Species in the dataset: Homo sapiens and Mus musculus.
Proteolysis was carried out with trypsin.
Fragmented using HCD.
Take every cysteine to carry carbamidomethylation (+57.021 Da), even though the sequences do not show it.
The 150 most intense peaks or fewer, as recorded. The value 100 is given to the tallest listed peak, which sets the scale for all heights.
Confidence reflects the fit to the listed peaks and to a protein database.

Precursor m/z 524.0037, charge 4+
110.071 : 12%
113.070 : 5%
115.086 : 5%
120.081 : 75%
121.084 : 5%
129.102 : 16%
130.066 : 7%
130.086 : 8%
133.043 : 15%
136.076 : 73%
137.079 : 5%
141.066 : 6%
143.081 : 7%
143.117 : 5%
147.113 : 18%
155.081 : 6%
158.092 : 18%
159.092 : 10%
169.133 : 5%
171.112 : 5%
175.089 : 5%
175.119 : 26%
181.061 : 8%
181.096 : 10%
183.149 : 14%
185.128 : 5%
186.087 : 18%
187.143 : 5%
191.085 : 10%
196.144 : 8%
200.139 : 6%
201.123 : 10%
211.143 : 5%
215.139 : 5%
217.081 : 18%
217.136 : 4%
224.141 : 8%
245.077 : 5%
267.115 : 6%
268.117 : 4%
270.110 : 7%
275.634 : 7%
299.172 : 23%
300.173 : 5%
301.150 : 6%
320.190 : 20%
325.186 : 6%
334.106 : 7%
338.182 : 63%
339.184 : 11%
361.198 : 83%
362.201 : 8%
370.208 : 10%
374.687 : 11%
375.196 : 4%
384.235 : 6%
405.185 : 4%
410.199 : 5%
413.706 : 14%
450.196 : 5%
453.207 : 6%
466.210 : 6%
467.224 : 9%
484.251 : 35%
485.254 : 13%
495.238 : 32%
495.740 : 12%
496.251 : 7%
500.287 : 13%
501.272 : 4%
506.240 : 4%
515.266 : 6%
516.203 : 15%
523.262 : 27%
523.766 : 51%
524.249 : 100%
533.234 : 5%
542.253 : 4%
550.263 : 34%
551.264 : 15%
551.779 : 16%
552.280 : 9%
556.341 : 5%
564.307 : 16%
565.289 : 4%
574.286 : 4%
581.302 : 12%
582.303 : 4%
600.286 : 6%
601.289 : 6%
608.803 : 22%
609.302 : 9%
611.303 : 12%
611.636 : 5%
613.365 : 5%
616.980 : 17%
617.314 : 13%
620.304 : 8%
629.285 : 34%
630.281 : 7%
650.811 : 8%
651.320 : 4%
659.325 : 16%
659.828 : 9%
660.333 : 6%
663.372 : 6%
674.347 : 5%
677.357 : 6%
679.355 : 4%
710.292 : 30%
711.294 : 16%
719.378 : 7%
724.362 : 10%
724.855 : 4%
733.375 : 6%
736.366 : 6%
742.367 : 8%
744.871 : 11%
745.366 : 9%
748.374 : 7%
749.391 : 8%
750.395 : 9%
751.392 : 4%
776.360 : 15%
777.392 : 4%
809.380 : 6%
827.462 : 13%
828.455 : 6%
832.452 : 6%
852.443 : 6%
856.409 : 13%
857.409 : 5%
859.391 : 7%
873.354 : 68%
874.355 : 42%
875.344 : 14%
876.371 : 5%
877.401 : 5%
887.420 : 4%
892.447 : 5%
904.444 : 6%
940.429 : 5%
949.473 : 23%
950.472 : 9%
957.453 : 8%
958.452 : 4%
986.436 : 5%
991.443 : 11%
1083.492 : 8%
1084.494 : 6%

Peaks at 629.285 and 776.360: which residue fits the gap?
Difference 147.075, in line with phenylalanine (F) (residue mass 147.068).

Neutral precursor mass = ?
2091.986 Da; that is (m/z − 1.00728) times 4.

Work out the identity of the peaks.
175.119	y1 +R
361.198	y2 +W
413.706	y6(2+)
495.238	y7(2+) +Y
551.779	y8(2+) +L
608.803	y9(2+) +N
659.325	y10(2+) +T
616.980	y14(3+)
245.077	b2 +DE
516.203	b4 +DR
629.285	b5 +I
776.360	b6 +F
877.401	b7 +T
991.443	b8 +N
809.380	b13(2+)
158.092	y1-NH3
600.286	y9-NH3(2+)
650.811	y10-NH3(2+)
859.391	b7-H2O
217.081	a2
601.289	a5
110.071	imm. H
120.081	imm. F
136.076	imm. Y
159.092	imm. W
121.084	imm. F isotope
137.079	imm. Y isotope
362.201	y2 isotope
495.740	y7(2+) isotope
552.280	y8(2+) isotope
609.302	y9(2+) isotope
617.314	y14(3+) isotope
659.828	y10(2+) isotope
660.333	y10(2+) 2nd isotope

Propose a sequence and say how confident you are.
DEDRIFTNLYGRHDWR
How sure: firm
Lower-ranked matches: none
Probable co-eluting peptide: NALANPLYCPDYR [z=3] - b2 186.087, b3 299.172, y2 338.182, b4 370.208, y3 453.207, b5 484.251, y4 550.263, b6 581.302, y5 710.292, y6 873.354, y7 986.436, y8 1083.492